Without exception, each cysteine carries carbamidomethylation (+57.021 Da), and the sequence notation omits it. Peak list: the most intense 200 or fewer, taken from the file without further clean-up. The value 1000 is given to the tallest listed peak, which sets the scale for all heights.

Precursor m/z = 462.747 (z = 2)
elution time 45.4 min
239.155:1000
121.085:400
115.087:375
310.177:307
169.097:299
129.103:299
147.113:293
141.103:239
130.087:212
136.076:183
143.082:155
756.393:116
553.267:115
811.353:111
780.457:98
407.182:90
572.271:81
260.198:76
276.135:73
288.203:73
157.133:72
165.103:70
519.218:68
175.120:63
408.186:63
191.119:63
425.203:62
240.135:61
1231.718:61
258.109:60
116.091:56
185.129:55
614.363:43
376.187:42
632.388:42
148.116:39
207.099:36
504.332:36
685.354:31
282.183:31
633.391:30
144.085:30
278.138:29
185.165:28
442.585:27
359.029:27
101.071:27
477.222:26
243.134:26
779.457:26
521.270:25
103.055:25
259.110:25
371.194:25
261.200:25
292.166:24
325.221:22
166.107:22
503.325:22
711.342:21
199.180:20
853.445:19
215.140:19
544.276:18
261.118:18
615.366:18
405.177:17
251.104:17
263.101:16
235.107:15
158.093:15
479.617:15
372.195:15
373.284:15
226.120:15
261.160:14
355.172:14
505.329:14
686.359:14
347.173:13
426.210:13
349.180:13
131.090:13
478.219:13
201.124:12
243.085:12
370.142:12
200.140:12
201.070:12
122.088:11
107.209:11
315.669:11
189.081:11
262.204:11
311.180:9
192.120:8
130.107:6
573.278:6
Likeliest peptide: APAIFDYK
Probability: 99%
Chemical formula: C45H65N9O12
Explained intensity: 36%
Backbone bonds with an ion: 7 of 7
Protein: Glutamate--tRNA ligase (gltX, A0AA87NMK8)
Measured neutral mass: 923.479 Da
Residues the ladder does not order: none
Ion assignments: y1 +K (147.113), y2 +Y (310.177), y3 +D (425.203), y4 +F (572.271), y5 +I (685.354), y6 +A (756.393), y7 +P (853.445), b2 +AP (169.097), b3 +A (240.135), y1-H2O (129.103), y1-NH3 (130.087), y2-H2O (292.166), a2 (141.103), internal PAI (282.183), internal IFD (376.187), internal PAIFD (544.276), imm(Y) (136.076), y1-H2O M+1 (130.107), y1-NH3 M+1 (131.090), y1 M+1 (148.116), y2 M+1 (311.180), y3 M+1 (426.210), y4 M+1 (573.278), y5 M+1 (686.359)

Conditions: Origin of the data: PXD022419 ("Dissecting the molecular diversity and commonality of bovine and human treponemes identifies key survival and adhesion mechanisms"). Recorded for this sample: organism: Treponema sp. T19; material: cell pellet. Enzyme used for proteolysis: trypsin. The instrument used was Q Exactive.